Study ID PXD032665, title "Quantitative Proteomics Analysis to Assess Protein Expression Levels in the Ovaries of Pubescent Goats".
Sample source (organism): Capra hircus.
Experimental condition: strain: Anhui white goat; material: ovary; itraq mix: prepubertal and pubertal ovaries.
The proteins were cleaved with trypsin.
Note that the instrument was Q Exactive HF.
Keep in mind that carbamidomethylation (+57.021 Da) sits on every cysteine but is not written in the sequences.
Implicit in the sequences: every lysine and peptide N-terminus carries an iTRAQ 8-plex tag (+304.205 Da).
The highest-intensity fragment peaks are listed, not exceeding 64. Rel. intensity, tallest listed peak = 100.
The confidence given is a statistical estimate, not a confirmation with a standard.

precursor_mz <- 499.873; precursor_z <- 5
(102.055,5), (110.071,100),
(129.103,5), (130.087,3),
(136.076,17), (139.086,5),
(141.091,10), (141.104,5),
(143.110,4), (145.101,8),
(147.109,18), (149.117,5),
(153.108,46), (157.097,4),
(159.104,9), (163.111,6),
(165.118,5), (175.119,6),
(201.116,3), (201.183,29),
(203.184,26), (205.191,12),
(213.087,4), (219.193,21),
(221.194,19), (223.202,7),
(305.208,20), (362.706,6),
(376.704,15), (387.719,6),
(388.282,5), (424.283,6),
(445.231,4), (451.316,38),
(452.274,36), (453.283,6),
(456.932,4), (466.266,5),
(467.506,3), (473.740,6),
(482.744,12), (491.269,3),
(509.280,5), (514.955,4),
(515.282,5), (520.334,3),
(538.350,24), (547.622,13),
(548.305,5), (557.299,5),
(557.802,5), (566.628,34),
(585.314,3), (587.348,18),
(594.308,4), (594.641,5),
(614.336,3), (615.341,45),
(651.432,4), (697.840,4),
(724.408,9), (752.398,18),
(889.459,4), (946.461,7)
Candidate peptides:
1. FYHPDKEDGM(ox)LSK (prob. 99%)
Modified residues: oxidation on M10 | Elemental formula: C91[13C]21H175N26[15N]3O32S | Monoisotopic mass: 2494.3294 Da | Cleavages seen: 11 of 12 | Precursor neutral mass: 2494.329 Da | Stretches of unproven order: P4-D5
Interpreted peaks: 102.055 is Imm-E, 110.071 is Imm-H, 136.076 is Imm-Y, 213.087 is internal PD, 376.704 is b3²⁺, 424.283 is a1, 451.316 is y1, 452.274 is b1, 466.266 is b6³⁺, 473.740 is b5-H2O²⁺, 482.744 is b5²⁺, 509.280 is b7³⁺, 520.334 is y2-H2O, 538.350 is y2, 547.622 is b8³⁺, 566.628 is b9³⁺, 587.348 is a2, 615.341 is b2, 651.432 is y3, 724.408 is a3, 752.398 is b3, 889.459 is internal PDKED, 946.461 is b5-H2O